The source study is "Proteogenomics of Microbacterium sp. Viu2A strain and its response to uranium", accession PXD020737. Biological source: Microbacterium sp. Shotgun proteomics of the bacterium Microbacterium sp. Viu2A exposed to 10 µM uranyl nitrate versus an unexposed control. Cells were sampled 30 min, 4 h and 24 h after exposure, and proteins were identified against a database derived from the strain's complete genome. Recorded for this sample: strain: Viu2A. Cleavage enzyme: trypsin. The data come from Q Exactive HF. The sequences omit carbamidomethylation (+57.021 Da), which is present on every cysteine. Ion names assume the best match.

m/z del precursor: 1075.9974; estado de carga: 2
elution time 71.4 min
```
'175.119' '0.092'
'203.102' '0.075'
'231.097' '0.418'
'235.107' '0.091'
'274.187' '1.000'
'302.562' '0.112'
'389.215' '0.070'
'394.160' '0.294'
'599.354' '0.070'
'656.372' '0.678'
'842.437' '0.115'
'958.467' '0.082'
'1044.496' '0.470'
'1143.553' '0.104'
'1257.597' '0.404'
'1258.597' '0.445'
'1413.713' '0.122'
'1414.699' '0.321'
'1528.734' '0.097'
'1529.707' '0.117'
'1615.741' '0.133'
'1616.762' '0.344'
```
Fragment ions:
175.119 → y1 +R
274.187 → y2 +V
389.215 → y3 +D
599.354 → y5 +PI
656.372 → y6 +G
842.437 → y8 +AD
1044.496 → y10 +SD
1143.553 → y11 +V
1257.597 → y12 +N
1413.713 → y14 +GV
1528.734 → y15 +D
1615.741 → y16 +S
231.097 → b2 +TE
394.160 → b3 +Y
203.102 → a2
235.107 → internal-YA
1258.597 → y12 iso1
Call: TEYAASDGVNVSDADGPIDVR - firm
Modified residues: none; Theoretical neutral mass: 2149.9764 Da; Precursor error: +1.8 ppm; Cleavages seen: 14 of 20; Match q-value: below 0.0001; Measured neutral mass: 2149.980 Da; Order not shown by the fragments: T1-E2, G8-V9, S12-D13, A14-D15, P17-I18